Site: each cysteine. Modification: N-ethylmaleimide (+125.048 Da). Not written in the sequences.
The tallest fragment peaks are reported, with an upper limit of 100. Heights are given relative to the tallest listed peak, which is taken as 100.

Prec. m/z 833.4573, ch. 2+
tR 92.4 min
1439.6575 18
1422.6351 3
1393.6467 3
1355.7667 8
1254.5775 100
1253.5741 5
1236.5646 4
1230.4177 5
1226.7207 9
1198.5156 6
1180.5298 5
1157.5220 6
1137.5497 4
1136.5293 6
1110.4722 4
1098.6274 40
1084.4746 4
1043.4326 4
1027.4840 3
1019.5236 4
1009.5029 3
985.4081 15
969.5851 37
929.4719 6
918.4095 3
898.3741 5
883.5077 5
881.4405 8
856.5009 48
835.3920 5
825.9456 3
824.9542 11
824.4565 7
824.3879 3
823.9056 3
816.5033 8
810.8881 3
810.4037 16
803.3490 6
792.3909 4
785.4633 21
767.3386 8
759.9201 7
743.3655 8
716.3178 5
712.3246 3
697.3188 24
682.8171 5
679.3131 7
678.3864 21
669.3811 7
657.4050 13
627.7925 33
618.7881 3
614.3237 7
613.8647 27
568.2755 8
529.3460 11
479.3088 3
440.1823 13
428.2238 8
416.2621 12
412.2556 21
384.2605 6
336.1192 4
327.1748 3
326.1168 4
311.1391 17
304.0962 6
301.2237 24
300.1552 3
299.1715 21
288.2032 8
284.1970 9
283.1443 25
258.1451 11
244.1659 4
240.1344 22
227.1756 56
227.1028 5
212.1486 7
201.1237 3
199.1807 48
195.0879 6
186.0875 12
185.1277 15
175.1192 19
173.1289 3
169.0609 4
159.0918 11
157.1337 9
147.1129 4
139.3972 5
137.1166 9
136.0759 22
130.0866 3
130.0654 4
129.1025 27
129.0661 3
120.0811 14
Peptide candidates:
1. FYEKEIAQQLQLR: confident, 99%
Mods: none
Monoisotopic mass: 1664.8886 Da
Precursor error: +6.9 ppm
Intensity explained: 44%
Bond coverage: 12 of 12
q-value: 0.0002
Source protein: procollagen-proline 4-dioxygenase (PH4alphaEFB, Q9VA69)
Species: Drosophila melanogaster
Annotation:
175.1192 → y1 +R
288.2032 → y2 +L
416.2621 → y3 +Q
529.3460 → y4 +L
657.4050 → y5 +Q
785.4633 → y6 +Q
856.5009 → y7 +A
969.5851 → y8 +I
1098.6274 → y9 +E
1226.7207 → y10 +K
613.8647 → y10 2+
1355.7667 → y11 +E
678.3864 → y11 2+
759.9201 → y12 2+ +Y
311.1391 → b2 +FY
440.1823 → b3 +E
568.2755 → b4 +K
697.3188 → b5 +E
810.4037 → b6 +I
881.4405 → b7 +A
1009.5029 → b8 +Q
1137.5497 → b9 +Q
669.3811 → y11-H2O 2+
679.3131 → b5-H2O
792.3909 → b6-H2O
283.1443 → a2
157.1337 → IA-CO internal
185.1277 → IA internal
240.1344 → EK-H2O internal
258.1451 → EK internal
120.0811 → imm F
136.0759 → imm Y

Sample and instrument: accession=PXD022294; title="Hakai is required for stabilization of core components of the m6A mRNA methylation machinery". The sample was sourced from Drosophila melanogaster. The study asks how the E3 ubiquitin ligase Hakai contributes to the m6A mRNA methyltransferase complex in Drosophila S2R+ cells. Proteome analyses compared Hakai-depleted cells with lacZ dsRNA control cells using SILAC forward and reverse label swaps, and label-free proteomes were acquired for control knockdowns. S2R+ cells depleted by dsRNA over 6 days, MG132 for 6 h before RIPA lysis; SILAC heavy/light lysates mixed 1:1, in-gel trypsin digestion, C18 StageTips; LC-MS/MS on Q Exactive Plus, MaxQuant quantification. Sample details: strain: S2R+; material: cells; silac mix: Hakai knockdown (heavy) vs lacZ control knockdown (light), forward. Proteins were subjected to digestion with trypsin. Instrument: Q Exactive Plus; fragmentation: HCD.